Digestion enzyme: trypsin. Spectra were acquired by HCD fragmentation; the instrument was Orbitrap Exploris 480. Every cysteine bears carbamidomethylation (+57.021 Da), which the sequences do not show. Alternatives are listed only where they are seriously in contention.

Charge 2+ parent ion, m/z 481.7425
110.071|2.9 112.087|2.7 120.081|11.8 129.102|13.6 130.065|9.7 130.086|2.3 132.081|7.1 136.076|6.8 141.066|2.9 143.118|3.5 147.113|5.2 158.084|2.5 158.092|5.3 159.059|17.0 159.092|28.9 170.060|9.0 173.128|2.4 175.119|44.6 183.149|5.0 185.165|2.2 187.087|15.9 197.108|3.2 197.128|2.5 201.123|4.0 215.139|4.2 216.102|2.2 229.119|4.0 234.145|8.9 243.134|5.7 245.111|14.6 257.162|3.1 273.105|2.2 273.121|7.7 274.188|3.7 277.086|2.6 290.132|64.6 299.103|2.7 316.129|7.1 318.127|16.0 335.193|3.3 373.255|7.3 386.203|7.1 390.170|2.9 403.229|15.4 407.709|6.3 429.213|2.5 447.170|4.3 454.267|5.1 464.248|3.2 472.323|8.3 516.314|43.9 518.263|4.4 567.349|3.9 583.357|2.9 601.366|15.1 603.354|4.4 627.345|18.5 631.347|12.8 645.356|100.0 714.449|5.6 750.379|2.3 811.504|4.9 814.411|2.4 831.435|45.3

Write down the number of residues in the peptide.
The peptide is 7 residues long.

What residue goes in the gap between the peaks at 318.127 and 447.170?
It works out to 129.043, which fits glutamate (E) (residue mass 129.043).

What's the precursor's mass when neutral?
Applying (m/z − 1.00728) × 2 yields 961.470 Da.

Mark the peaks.
175.119 (y1 +R) | 403.229 (y3 +LD) | 516.314 (y4 +I) | 645.356 (y5 +E) | 831.435 (y6 +W) | 318.127 (b2 +MW) | 447.170 (b3 +E) | 158.092 (y1-NH3) | 273.121 (y2-NH3) | 386.203 (y3-NH3) | 627.345 (y5-H2O) | 814.411 (y6-NH3) | 407.709 (y6-NH3(2+)) | 290.132 (a2) | 201.123 (internal-LD-CO) | 215.139 (internal-EI-CO) | 229.119 (internal-LD) | 243.134 (internal-EI) | 316.129 (internal-WE) | 429.213 (internal-WEI) | 112.087 (R-NH3 immonium) | 159.092 (W immonium)

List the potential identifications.
1. MWEILDR (prob. 0.90)
2. MWEIVER (prob. 0.10)
More than one sequence is compatible with the scan.

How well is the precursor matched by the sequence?
Since the calculated m/z is 481.7418, the error works out to +1.4 ppm.

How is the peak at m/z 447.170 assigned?
m/z 447.170 is assigned as b3, that is, the first 3 residues (MWE), charge 1+.

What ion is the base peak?
Assignment for m/z 645.356: y5, i.e. the last 5 residues (EILDR), charge 1+.